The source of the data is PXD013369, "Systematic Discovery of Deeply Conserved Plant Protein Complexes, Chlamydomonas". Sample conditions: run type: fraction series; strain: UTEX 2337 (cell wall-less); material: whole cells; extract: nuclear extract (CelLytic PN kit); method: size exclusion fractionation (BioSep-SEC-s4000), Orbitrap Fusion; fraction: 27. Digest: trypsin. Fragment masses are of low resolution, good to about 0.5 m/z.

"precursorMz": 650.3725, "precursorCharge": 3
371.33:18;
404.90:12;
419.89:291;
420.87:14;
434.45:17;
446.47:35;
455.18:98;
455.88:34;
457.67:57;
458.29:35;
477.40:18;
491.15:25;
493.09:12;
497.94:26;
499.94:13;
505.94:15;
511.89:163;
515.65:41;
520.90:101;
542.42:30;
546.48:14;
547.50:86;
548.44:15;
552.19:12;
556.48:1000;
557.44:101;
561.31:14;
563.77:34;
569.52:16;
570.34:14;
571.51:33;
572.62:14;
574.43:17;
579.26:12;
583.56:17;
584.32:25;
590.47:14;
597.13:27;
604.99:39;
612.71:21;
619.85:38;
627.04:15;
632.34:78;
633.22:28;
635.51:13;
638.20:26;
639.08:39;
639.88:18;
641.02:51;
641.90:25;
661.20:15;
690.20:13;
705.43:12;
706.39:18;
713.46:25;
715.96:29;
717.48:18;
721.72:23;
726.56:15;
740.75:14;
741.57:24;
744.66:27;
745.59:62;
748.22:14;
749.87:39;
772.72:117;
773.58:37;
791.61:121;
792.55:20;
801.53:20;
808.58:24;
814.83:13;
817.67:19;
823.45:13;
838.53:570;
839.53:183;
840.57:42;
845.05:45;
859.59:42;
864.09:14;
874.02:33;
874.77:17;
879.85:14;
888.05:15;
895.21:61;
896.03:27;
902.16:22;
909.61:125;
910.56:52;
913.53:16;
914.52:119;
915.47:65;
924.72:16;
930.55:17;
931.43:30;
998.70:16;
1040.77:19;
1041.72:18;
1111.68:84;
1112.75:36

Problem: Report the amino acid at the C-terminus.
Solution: Arginine, symbol R.

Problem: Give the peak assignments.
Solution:
y6: 741.57
y7: 838.53
y7^2: 419.89
y10^2: 571.51
b8: 808.58
b11: 1111.68
b11^2: 556.48
b12^2: 604.99
b8-NH3: 791.61
b11-H2O^2: 547.50
b9^2 or y8^2: 455.18
b10-H2O^2 or y9-H2O^2: 511.89
y9^2 or b10^2: 520.90
y8 or b9: 909.61
b8-NH3 isotope: 792.55
y7 isotope: 839.53
b11 isotope: 1112.75

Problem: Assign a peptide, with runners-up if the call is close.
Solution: TVRPALGITMAPPQVLER (99%)